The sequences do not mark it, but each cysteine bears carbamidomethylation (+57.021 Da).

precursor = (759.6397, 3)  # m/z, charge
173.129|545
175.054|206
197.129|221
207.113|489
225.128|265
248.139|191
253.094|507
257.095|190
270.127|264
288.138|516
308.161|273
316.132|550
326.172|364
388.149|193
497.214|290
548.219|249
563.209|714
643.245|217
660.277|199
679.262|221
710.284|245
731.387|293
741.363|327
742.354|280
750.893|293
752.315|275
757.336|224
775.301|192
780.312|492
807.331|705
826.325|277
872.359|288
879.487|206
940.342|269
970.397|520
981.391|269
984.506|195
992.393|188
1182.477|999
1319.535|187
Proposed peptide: [+42.0106]-LCTMGDTHHPDYPFHDEY [35%]
Observed mass: 2275.897 Da
Assignments: y4 563.21; y5 710.28; y6 807.33; y7 970.40; y9 1182.48; y10 1319.54; y10^2+ 660.28; y16^2+ 981.39; b2 316.13; b4 548.22; a2 288.14; int(PFHD) 497.21; int(PDYPFH) 757.34

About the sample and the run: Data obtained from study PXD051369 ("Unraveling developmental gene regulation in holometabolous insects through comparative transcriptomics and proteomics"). This one is from Bombyx mori. Sample conditions: material: whole animal; time: egg, freshly laid (white); stage: egg. The protein sample was treated with trypsin for digestion. The spectra come from Orbitrap Exploris 480, and fragmentation was by HCD.